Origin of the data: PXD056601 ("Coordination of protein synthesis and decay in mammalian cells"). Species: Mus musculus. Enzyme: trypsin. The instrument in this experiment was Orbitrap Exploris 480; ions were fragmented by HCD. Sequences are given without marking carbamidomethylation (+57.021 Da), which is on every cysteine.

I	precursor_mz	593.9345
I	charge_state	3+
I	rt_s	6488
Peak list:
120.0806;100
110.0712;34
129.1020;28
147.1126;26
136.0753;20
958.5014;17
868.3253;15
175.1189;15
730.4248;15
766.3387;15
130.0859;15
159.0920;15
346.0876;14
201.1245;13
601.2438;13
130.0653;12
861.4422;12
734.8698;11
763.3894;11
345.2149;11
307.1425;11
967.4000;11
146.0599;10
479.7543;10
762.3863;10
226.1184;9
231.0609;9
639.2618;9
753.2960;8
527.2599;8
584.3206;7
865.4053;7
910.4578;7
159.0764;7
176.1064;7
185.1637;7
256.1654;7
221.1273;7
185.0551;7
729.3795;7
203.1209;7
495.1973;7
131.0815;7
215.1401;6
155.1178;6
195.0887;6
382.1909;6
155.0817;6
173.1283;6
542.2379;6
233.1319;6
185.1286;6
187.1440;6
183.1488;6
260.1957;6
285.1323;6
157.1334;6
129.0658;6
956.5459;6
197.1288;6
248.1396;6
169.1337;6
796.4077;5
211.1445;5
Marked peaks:
y1 +K: 147.1126
y2 +C: 307.1425
y6: 639.2618
y7 +N: 753.2960
y8 +D: 868.3253
y9 +V: 967.4000
b2 +DD: 231.0609
b3 +D: 346.0876
b6 +IAA: 601.2438
y1-H2O: 129.1020
y1-NH3: 130.0859
Candidate sequences:
- DDDIAALVVDNGSGMCK: 99%
Modified residues: only the fixed ones; Chemical formula: C71H118N20O29S2; Share of listed intensity explained: 22%; Cleavages seen: 9 of 16; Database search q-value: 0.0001; Protein: Actin, cytoplasmic 1 (Actb, P60710); Taxon: Mus musculus; Precursor neutral mass: 1778.782 Da